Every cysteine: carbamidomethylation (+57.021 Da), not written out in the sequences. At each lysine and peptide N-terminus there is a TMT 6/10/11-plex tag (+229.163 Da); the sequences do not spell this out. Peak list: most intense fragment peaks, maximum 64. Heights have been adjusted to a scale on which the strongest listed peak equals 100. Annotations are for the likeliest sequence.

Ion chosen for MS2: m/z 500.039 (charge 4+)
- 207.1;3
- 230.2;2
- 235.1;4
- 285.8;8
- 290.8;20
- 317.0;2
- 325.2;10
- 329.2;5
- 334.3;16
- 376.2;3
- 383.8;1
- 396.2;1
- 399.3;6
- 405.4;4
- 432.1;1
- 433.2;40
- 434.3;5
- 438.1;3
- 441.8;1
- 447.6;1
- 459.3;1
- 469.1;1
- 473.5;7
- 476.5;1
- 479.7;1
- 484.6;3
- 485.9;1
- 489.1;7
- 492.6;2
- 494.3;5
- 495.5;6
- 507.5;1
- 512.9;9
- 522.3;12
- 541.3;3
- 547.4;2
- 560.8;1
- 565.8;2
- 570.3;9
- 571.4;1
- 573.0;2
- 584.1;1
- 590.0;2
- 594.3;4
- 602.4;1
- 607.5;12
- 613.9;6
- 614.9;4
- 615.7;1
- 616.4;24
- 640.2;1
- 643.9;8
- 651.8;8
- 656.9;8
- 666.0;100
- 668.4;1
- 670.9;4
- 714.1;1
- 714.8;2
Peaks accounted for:
m/z 376.2: y1 +K
m/z 433.2: y2 +G
m/z 570.3: y3 +H
m/z 334.3: y4^2 +P
m/z 670.9: y10^2
m/z 329.2: b4^2
m/z 616.4: b9^2
m/z 666.0: b10^2 +V
m/z 522.3: b12^3 +PH
m/z 607.5: b9-H2O^2
m/z 656.9: b10-H2O^2
m/z 571.4: y3+i
Best candidate: SPSRPFQTTVPHGK (0.99)
PTMs: only the fixed ones
Molecular formula: C84[13C]8H147N23[15N]2O24
Intensity explained: 58%
Source protein: Syntaxin-binding protein 5-like (Stxbp5l, Q5DQR4)
Protein positions: 280-293
Taxon: Mus musculus
Measured neutral mass: 1996.127 Da
Order taken from the database: S1-R4, P5-T9

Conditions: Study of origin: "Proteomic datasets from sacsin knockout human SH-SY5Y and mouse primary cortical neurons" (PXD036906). The biological source of the sample is Mus musculus. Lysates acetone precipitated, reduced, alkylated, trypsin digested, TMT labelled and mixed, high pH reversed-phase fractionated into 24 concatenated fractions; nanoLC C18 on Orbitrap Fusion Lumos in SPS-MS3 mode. Protease for the digest: trypsin. Fragmentation technique: CID. Fragment m/z values are accurate only to about 0.5.